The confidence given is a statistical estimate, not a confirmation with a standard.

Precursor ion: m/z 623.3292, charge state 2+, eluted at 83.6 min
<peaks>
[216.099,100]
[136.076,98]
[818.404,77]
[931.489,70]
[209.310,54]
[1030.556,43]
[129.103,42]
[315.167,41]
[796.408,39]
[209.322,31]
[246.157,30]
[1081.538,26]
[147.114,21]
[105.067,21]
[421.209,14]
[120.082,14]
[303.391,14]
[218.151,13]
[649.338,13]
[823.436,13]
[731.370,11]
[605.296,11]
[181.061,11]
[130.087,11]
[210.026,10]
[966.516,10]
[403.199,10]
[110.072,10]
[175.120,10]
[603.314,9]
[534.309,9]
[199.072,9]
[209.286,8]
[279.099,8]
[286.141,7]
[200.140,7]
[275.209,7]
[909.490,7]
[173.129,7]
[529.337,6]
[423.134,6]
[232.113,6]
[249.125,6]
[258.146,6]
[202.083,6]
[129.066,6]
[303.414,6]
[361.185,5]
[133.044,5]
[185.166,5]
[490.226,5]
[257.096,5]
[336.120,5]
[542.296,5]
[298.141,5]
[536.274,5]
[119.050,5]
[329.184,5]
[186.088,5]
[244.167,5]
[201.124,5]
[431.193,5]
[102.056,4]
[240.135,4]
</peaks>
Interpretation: SQVISQLEDAR, confident
Chemical formula: C51H88N16O20 | Calculated mass: 1244.6361 Da | Matched intensity: 39% | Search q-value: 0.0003 | Taxon: Drosophila melanogaster | Precursor neutral mass: 1244.644 Da
Fragment ions:
175.12  y1
246.16  y2
361.19  y3
490.23  y4
603.31  y5
731.37  y6
818.40  y7
931.49  y8
1030.56  y9
216.10  b2
315.17  b3
199.07  b2-17
298.14  b3-17
329.18  internal ISQ
102.06  imm E

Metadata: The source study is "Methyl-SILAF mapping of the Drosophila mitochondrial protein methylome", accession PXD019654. Taxonomy: Drosophila melanogaster. Protein cleavage by trypsin. Fragmentation mode: HCD.